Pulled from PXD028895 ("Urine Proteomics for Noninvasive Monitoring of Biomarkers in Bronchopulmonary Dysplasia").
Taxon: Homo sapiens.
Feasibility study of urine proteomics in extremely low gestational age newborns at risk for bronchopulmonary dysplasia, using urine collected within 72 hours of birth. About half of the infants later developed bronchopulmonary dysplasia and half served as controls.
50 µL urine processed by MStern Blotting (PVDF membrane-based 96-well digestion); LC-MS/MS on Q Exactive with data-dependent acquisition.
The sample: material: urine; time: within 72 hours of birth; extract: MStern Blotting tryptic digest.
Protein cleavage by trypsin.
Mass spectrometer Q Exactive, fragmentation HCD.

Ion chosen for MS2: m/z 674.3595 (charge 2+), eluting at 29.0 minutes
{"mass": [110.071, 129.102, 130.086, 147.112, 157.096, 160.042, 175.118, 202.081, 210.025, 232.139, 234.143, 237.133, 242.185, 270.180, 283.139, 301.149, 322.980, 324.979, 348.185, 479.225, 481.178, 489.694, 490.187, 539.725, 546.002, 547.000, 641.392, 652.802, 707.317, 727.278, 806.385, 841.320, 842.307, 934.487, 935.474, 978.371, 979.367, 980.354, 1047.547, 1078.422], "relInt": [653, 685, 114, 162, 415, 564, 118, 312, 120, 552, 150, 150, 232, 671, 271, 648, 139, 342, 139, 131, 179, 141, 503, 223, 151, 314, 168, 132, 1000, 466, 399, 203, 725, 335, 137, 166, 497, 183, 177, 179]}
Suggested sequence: NSVIKVPMMNSK
How sure: 99%
Mods: none | Molecular formula: C57H102N16O17S2 | Theoretical neutral mass: 1346.7050 Da | Mass error: -0.4 ppm | Share of listed intensity explained: 35% | From protein: Plasma protease C1 inhibitor (SERPING1, P05155) | Neutral mass: 1346.704 Da | Residues the ladder does not order: N1-S2, P7-M8
Annotated peaks:
707.32: y6+
129.10: y1-H2O+
301.15: b3+
806.39: y7+
934.49: y8+
202.08: b2+
283.14: b3-H2O+
641.39: b6+
147.11: y1+
234.14: y2+
348.19: y3+
479.23: y4+
130.09: y1-NH3+